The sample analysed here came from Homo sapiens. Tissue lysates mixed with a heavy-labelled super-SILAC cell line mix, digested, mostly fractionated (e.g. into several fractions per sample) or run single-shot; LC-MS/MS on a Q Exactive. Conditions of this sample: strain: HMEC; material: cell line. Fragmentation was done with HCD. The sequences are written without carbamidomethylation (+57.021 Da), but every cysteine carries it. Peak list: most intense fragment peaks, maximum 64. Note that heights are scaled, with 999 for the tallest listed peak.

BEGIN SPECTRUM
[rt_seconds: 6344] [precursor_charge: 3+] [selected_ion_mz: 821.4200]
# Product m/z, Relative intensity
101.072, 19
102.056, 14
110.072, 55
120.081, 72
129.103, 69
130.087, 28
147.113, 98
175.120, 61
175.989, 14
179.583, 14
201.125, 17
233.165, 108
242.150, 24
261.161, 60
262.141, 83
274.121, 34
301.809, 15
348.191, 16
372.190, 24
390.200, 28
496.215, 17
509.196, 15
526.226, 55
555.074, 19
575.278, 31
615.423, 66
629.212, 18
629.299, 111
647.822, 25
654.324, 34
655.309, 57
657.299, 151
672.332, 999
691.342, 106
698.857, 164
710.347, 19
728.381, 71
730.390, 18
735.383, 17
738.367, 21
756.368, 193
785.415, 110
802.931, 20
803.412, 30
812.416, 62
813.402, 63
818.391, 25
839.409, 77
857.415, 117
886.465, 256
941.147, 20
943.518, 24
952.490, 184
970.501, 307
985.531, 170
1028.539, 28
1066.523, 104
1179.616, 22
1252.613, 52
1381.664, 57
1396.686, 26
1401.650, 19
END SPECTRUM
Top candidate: PYNKYRFLSNGHVTIPGQQDK - strong, 90%
Modifications: none | Elemental formula: C111H168N32O32 | Monoisotopic mass: 2461.2502 Da | Mass error: -4.9 ppm | Intensity explained: 51% | Backbone bonds with an ion: 9 of 20 | From protein: Myosin-9 (MYH9, P35579) | Protein positions: 296-316 | Species: Homo sapiens | Order taken from the database: P1-N10, G11-H12, G17-Q18
Ion assignments: 147.113 (y1) | 262.141 (y2) | 390.200 (y3) | 575.278 (y5) | 672.332 (y6) | 785.415 (y7) | 886.465 (y8) | 985.531 (y9) | 1179.616 (y11) | 129.103 (y1-18) | 130.087 (y1-17) | 372.190 (y3-18) | 654.324 (y6-18) | 655.309 (y6-17) | 812.416 (y15-17^2+) | 201.125 (internal-LS) | 233.165 (internal-FL-28) | 261.161 (internal-FL) | 348.191 (internal-FLS) | 526.226 (internal-PGQQD) | 101.072 (immonium Q) | 110.072 (immonium H) | 120.081 (immonium F)